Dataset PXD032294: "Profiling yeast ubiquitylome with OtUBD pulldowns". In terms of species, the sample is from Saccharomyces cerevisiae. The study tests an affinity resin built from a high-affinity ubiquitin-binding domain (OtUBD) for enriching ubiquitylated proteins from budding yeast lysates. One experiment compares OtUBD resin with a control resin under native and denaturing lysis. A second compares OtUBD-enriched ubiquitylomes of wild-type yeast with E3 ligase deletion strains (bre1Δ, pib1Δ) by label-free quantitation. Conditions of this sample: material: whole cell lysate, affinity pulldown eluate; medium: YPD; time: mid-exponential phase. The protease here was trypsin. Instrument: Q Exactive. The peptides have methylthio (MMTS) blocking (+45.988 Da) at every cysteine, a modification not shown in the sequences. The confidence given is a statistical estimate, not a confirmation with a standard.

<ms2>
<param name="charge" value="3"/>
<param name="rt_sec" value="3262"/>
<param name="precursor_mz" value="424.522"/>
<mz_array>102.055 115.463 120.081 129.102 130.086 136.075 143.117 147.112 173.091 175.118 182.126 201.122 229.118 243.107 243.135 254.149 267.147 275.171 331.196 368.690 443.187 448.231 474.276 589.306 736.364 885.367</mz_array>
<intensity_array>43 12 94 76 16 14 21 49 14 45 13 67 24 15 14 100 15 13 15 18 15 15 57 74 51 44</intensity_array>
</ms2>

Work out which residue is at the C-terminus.
Arginine, written R.

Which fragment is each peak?
ion	m/z
y1 +R	175.118
y4 +GNK	474.276
y5 +D	589.306
y6 +F	736.364
y6++	368.690
y7 +C	885.367
y7++	443.187
b2 +VE	229.118
a2	201.122
immonium E	102.055
immonium F	120.081

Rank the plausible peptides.
  VEASCFDGNKR | 0.99

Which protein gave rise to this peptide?
Eukaryotic translation initiation factor 1A (TIF11, P38912), residues 47 to 57.

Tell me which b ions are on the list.
b2.